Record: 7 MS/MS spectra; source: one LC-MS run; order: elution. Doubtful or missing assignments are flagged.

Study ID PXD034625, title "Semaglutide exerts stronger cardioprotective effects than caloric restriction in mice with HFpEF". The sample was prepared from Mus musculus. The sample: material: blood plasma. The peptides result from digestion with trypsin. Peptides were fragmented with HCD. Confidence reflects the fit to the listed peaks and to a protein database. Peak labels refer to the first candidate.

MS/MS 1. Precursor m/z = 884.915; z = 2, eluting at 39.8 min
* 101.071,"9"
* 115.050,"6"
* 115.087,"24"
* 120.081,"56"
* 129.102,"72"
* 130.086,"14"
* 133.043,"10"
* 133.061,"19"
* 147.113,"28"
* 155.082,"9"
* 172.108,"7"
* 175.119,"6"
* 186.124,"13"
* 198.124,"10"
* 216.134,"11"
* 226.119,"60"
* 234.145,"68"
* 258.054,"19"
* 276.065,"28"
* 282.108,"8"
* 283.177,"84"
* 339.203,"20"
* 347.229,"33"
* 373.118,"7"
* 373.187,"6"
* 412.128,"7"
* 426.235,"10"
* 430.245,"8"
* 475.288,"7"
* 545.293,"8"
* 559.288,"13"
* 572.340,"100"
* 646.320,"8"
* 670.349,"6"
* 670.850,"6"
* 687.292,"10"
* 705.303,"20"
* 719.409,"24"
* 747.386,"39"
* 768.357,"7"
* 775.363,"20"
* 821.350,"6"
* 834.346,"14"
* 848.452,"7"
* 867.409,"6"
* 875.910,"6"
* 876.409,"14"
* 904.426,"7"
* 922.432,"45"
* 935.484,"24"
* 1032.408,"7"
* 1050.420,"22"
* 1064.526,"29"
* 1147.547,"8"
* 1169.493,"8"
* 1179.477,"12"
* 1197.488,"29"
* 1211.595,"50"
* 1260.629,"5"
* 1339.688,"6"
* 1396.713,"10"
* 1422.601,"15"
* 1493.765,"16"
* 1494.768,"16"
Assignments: 147.113 -> y(1)+ +K, 234.145 -> y(2)+ +S, 347.229 -> y(3)+ +I, 475.288 -> y(4)+ +Q, 572.340 -> y(5)+ +P, 719.409 -> y(6)+ +F, 848.452 -> y(7)+ +E, 935.484 -> y(8)+ +S, 1064.526 -> y(9)+ +E, 1211.595 -> y(10)+ +F, 1339.688 -> y(11)+ +K, 670.349 -> y(11)++, 1396.713 -> y(12)+ +G, 1493.765 -> y(13)+ +P, 747.386 -> y(13)++, 276.065 -> b(2)+ +[+27.9949]-SC[+57.0215], 373.118 -> b(3)+ +P, 705.303 -> b(6)+ +GKF, 834.346 -> b(7)+ +E, 1050.420 -> b(9)+ +SE, 1197.488 -> b(10)+ +F, 1422.601 -> b(12)+ +PQ, 129.102 -> y(1)-H2O+, 130.086 -> y(1)-NH3+, 216.134 -> y(2)-H2O+, 258.054 -> b(2)-H2O+, 412.128 -> b(4)-H2O+, 687.292 -> b(6)-H2O+, 1032.408 -> b(9)-H2O+, 1179.477 -> b(10)-H2O+, 1169.493 -> a(10)+, 875.910 -> precursor-H2O++, 876.409 -> precursor-NH3++, 155.082 -> int(PG), 186.124 -> int(GK), 198.124 -> int(PQ-CO), 226.119 -> int(PQ), 283.177 -> int(PGK), 339.203 -> int(PQI), 373.187 -> int(FPQ), 426.235 -> int(PQIS), 430.245 -> int(PGKF), 559.288 -> int(PGKFE), 646.320 -> int(PGKFES), 101.071 -> imm(Q), 120.081 -> imm(F), 133.043 -> imm(C(cam)), 670.850 -> y(11)++ iso1, 1494.768 -> y(13)+ iso1
Possible peptides: {"[+27.9949]-SC[+57.0215]PGKFESEFPQISK": "50%", "S[+27.9949]C[+57.0215]PGKFESEFPQISK": "40%"}
Protein: Histidine-rich glycoprotein (Hrg, Q9ESB3)
Neutral mass: 1767.815 Da

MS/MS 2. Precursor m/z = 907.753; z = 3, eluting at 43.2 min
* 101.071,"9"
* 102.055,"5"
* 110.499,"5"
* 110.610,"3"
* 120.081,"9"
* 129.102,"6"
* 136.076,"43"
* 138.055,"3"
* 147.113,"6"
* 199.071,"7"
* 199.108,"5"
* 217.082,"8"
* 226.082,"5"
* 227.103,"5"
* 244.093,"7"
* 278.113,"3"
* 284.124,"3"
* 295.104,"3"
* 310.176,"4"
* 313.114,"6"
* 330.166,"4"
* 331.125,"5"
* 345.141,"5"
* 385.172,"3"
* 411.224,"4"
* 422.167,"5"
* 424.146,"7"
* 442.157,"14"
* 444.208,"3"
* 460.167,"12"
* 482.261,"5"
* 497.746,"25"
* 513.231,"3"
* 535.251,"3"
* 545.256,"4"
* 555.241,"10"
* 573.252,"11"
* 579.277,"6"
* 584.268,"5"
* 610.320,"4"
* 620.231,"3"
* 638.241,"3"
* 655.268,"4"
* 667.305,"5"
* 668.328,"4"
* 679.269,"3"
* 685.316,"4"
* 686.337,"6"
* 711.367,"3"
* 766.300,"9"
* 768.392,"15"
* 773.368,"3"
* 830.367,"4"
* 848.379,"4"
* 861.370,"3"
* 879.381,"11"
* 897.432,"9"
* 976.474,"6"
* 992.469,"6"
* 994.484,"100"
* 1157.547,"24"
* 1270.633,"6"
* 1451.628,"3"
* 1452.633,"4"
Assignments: 147.113 -> y(1)+ +K, 310.176 -> y(2)+ +Y, 411.224 -> y(3)+ +T, 482.261 -> y(4)+ +A, 610.320 -> y(5)+ +Q, 711.367 -> y(6)+ +T, 768.392 -> y(7)+ +G, 897.432 -> y(8)+ +E, 994.484 -> y(9)+ +P, 497.746 -> y(9)++, 1157.547 -> y(10)+ +Y, 579.277 -> y(10)++, 1270.633 -> y(11)+ +L, 244.093 -> b(2)+ +EN, 331.125 -> b(3)+ +S, 460.167 -> b(4)+ +E, 573.252 -> b(5)+ +I, 686.337 -> b(6)+ +L, 773.368 -> b(7)+ +S, 1451.628 -> b(13)+, 129.102 -> y(1)-H2O+, 976.474 -> y(9)-H2O+, 226.082 -> b(2)-H2O+, 313.114 -> b(3)-H2O+, 442.157 -> b(4)-H2O+, 555.241 -> b(5)-H2O+, 668.328 -> b(6)-H2O+, 102.055 -> a(1)+, 545.256 -> a(5)+, 199.071 -> int(SE-H2O), 199.108 -> int(PE-CO), 217.082 -> int(SE), 227.103 -> int(PE), 278.113 -> int(SW[+3.9949]), 284.124 -> int(PEG), 330.166 -> int(SEI), 345.141 -> int(SEQ), 385.172 -> int(PEGT), 422.167 -> int(SGSW[+3.9949]), 444.208 -> int(NSEI), 513.231 -> int(PEGTQ), 584.268 -> int(PEGTQA), 101.071 -> imm(Q), 136.076 -> imm(Y), 1452.633 -> b(13)+ iso1
Possible peptides: {"ENSEILSGSW[+3.9949]SEQLYPEGTQATYK": "80%"}
Neutral mass: 2720.237 Da

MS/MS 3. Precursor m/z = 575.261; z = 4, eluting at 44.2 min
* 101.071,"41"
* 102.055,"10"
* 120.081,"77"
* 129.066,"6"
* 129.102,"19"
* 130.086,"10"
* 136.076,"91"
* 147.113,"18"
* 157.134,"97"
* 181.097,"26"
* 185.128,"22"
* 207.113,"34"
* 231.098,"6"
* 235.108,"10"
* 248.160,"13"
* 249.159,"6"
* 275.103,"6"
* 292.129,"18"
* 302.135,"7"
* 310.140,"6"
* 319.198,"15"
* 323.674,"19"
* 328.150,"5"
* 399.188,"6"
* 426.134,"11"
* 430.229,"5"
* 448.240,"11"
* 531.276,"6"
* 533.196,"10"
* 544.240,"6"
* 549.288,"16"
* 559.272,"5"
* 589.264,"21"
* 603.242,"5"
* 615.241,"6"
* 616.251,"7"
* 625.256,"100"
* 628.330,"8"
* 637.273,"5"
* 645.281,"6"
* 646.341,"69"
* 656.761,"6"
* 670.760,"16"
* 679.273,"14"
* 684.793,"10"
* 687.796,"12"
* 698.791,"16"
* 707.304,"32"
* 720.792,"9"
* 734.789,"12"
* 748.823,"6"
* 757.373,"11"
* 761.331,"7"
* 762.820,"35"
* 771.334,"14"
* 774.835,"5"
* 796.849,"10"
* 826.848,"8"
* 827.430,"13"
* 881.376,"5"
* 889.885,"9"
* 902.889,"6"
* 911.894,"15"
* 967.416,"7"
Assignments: 147.113 -> y(1)+ +K, 248.160 -> y(2)+ +T, 319.198 -> y(3)+ +A, 448.240 -> y(4)+ +E, 549.288 -> y(5)+ +T, 646.341 -> y(6)+ +P, 323.674 -> y(6)++, 637.273 -> y(11)++, 687.796 -> y(12)++ +T, 761.331 -> y(13)++ +F, 796.849 -> y(14)++ +A, 911.894 -> y(16)++ +TE, 185.128 -> b(2)+ +AL, 129.102 -> y(1)-H2O+, 130.086 -> y(1)-NH3+, 430.229 -> y(4)-H2O+, 531.276 -> y(5)-H2O+, 628.330 -> y(6)-H2O+, 757.373 -> y(7)-NH3+, 902.889 -> y(16)-H2O++, 967.416 -> y(17)-NH3++, 157.134 -> a(2)+, 231.098 -> int(TE), 292.129 -> int(YQ), 302.135 -> int(TEA), 310.140 -> int(PTE-H2O), 328.150 -> int(PTE), 399.188 -> int(PTEA), 101.071 -> imm(Q), 102.055 -> imm(E), 120.081 -> imm(F), 136.076 -> imm(Y)
Possible peptides: {"ALYQTEAFTADFQQPTEATK with a calcium ion in place of two protons (+37.947 Da); the site is not settled": "90%"}
Protein: Serine protease inhibitor A3M (Serpina3m, Q03734)
Neutral mass: 2297.015 Da

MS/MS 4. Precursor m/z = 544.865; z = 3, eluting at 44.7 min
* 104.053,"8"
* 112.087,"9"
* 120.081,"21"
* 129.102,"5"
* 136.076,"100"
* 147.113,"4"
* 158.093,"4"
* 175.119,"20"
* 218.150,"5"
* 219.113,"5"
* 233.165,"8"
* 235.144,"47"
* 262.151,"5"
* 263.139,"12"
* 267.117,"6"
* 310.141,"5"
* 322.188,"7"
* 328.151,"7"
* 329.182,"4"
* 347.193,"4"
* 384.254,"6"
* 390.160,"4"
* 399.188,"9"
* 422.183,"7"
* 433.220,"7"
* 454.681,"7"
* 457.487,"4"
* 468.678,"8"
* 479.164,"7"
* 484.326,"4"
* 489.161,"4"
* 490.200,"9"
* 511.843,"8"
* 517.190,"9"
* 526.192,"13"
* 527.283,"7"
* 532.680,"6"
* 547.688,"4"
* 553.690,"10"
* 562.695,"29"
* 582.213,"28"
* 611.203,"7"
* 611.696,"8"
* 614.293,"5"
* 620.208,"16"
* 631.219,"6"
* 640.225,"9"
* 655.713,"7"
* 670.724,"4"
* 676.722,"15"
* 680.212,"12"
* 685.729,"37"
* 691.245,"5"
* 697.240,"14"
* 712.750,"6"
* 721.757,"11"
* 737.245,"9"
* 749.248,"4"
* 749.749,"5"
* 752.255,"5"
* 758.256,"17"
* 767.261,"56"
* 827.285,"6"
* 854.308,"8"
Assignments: 175.119 -> y(1)+ +R, 262.151 -> y(2)+ +S, 422.183 -> y(3)+ +C[+57.0215], 582.213 -> y(4)+ +C[+57.0215], 697.240 -> y(5)+ +D, 489.161 -> y(7)++ +LE[+37.9469], 562.695 -> y(8)++ +F, 620.208 -> y(9)++ +D, 685.729 -> y(10)++ +M, 457.487 -> y(10)+++, 767.261 -> y(11)++ +Y, 511.843 -> y(11)+++, 263.139 -> b(2)+ +VY, 158.093 -> y(1)-NH3+, 680.212 -> y(5)-NH3+, 553.690 -> y(8)-H2O++, 611.203 -> y(9)-H2O++, 611.696 -> y(9)-NH3++, 676.722 -> y(10)-H2O++, 758.256 -> y(11)-H2O++, 235.144 -> a(2)+, 104.053 -> imm(M), 112.087 -> imm(R-NH3), 120.081 -> imm(F), 136.076 -> imm(Y)
Possible peptides: {"VYMDFLEDC[+57.0215]C[+57.0215]SR, carrying a calcium ion in place of two protons (+37.947 Da) at an undetermined site": "90%"}
Protein: Afamin (Afm, O89020)
Neutral mass: 1631.573 Da

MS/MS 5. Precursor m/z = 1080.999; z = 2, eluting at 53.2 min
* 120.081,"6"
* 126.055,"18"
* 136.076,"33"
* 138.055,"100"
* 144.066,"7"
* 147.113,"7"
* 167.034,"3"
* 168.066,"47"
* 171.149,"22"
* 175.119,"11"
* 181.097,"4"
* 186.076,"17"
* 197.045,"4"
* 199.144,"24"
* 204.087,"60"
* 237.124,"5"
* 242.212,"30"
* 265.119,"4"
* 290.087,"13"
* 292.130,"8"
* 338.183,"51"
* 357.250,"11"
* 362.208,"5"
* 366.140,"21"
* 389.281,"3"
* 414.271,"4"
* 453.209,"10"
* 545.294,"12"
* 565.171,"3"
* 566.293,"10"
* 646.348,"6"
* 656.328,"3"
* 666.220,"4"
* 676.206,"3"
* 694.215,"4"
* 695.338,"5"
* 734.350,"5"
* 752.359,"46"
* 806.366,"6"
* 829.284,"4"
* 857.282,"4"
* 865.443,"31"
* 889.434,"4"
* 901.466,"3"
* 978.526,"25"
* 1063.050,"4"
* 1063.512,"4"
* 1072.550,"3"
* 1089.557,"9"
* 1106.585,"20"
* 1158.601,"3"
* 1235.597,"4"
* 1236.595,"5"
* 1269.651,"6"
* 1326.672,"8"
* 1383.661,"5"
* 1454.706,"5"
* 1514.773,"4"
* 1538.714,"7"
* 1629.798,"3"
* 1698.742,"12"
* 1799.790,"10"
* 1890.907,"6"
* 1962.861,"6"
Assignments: 175.119 -> y(1)+ +R, 338.183 -> y(2)+ +Y, 453.209 -> y(3)+ +D, 566.293 -> y(4)+ +I, 695.338 -> y(5)+ +E, 752.359 -> y(6)+ +G, 865.443 -> y(7)+ +L, 978.526 -> y(8)+ +L, 1106.585 -> y(9)+ +Q, 1269.651 -> y(10)+ +Y, 1326.672 -> y(11)+ +G, 1538.714 -> y(13)+ +DD[-18.0106], 1698.742 -> y(14)+ +C[+57.0215], 1799.790 -> y(15)+ +T, 1962.861 -> y(16)+ +Y, 199.144 -> b(2)+ +VV, 362.208 -> b(3)+ +Y, 734.350 -> y(6)-H2O+, 1089.557 -> y(9)-NH3+, 171.149 -> a(2)+, 237.124 -> int(YT-CO), 265.119 -> int(YT), 292.130 -> int(YQ), 136.076 -> imm(Y)
Possible peptides: {"VVYTC[+57.0215]DD[-18.0106]GYQLLGEIDYR": "45%", "VVYTC[+57.0215]D[-18.0106]DGYQLLGEIDYR": "45%"}
Protein: Complement factor H (Cfh, P06909)
Neutral mass: 2159.983 Da

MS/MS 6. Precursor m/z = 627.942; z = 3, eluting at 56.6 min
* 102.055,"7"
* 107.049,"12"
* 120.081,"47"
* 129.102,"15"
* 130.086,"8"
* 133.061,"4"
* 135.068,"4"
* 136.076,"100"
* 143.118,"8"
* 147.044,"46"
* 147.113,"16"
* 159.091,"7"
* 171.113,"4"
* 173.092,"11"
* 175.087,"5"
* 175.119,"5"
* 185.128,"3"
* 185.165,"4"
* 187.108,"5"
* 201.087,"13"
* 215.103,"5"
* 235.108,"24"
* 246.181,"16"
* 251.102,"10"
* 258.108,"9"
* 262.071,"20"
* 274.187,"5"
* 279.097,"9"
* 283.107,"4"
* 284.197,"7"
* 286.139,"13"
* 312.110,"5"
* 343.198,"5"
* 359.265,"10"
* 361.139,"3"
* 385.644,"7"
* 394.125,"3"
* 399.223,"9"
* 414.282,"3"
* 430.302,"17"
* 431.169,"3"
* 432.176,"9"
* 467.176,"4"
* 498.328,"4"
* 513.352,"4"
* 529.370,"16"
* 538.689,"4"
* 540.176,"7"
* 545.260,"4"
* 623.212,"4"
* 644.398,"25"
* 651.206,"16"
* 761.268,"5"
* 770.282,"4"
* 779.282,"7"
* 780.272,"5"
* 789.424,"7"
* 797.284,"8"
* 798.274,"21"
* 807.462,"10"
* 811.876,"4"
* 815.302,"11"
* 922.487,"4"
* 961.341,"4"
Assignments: 147.113 -> y(1)+ +K, 246.181 -> y(2)+ +V, 359.265 -> y(3)+ +L, 430.302 -> y(4)+ +A, 529.370 -> y(5)+ +V, 644.398 -> y(6)+ +D, 807.462 -> y(7)+ +Y, 922.487 -> y(8)+ +D, 201.087 -> b(2)+ +AE, 258.108 -> b(3)+ +G, 129.102 -> y(1)-H2O+, 130.086 -> y(1)-NH3+, 173.092 -> a(2)+, 143.118 -> int(GI-CO), 171.113 -> int(GI), 185.128 -> int(AL), 187.108 -> int(DV-CO), 215.103 -> int(DV), 251.102 -> int(YD-CO), 279.097 -> int(YD), 284.197 -> int(VAL), 286.139 -> int(DVA), 394.125 -> int(DYD), 399.223 -> int(DVAL), 102.055 -> imm(E), 120.081 -> imm(F), 136.076 -> imm(Y)
Possible peptides: {"AEGIPEFYDYDVALVK, carrying an iron(III) ion in place of three protons (+52.911 Da) at an undetermined site": "90%"}
Neutral mass: 1880.804 Da

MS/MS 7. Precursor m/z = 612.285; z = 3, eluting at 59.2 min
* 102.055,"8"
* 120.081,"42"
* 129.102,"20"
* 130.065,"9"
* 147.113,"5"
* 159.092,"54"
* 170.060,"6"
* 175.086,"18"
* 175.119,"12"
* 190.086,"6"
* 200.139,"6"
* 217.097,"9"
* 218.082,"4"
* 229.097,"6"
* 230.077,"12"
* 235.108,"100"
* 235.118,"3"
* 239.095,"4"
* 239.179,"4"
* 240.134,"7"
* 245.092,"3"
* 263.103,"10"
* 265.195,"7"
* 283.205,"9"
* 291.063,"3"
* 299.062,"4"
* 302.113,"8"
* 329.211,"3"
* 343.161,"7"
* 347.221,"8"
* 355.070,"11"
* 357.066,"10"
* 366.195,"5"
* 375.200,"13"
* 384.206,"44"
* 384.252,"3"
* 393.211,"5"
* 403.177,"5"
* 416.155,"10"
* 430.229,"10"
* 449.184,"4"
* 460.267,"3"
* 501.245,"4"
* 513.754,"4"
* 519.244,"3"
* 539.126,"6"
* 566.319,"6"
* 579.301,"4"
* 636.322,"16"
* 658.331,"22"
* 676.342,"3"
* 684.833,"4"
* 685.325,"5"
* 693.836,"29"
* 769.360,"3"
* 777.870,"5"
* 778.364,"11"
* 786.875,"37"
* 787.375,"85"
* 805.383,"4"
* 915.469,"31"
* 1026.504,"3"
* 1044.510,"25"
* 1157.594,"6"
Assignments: none made
Possible peptides: not identified
Neutral mass: 1833.833 Da